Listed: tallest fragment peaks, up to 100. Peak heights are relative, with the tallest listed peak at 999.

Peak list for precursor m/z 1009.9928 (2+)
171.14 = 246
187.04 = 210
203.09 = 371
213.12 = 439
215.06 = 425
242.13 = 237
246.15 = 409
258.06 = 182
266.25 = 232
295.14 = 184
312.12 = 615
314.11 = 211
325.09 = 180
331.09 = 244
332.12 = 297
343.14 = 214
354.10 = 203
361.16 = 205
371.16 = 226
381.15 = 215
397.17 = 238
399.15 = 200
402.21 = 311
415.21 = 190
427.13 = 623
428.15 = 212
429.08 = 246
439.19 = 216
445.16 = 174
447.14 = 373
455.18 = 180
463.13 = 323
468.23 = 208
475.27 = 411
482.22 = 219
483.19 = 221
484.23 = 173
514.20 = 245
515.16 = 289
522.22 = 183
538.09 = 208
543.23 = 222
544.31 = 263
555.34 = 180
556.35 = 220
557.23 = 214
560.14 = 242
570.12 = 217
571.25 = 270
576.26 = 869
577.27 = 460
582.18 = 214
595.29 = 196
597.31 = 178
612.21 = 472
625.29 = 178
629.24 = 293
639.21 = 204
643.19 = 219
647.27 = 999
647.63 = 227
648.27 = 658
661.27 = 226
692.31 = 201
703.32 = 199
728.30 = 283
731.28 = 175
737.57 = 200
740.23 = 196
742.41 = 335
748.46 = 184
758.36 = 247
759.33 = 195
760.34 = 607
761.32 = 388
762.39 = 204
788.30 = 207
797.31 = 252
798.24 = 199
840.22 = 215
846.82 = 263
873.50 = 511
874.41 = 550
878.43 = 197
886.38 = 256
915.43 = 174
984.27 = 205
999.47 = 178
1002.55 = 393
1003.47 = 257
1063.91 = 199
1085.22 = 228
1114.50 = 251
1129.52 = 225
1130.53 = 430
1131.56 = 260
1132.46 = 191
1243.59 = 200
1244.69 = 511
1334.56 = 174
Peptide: ETVDSDELQELLATNDVK 99%
Modified residues: none | Mass error: +0.9 ppm | Intensity explained: 35% | Bonds covered: 10 of 17 | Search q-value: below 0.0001 | Source protein: ATP-dependent zinc metalloprotease FtsH (ftsH, Q10Y67) | Organism: Trichodesmium erythraeum | Order taken from the database: E1-D4, S5-E7, L12-A13, V17-K18
Peak labels: 203.09 a2+, 213.12 b2-H2O+, 246.15 y2+, 312.12 b3-H2O+, 343.14 y3-H2O+, 361.16 y3+, 427.13 b4-H2O+, 428.15 b4-H2O+ 13C, 445.16 b4+, 475.27 y4+, 514.20 b5-H2O+, 576.26 y5+, 629.24 b6-H2O+, 647.27 y6+ or b6+, 742.41 y7-H2O+, 758.36 b7-H2O+, 760.34 y7+, 761.32 y7+ 13C, 873.50 y8+, 999.47 b9-H2O+, 1002.55 y9+, 1003.47 y9+ 13C, 1130.53 y10+, 1131.56 y10+ 13C, 1243.59 y11+

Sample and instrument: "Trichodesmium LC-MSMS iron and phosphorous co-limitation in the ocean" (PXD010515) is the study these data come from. The biological material was derived from Trichodesmium erythraeum IMS101. Enzymatic digestion was performed using trypsin. For these measurements the instrument was Orbitrap Fusion. Fragments were measured at unit resolution, so match them within 0.5 m/z.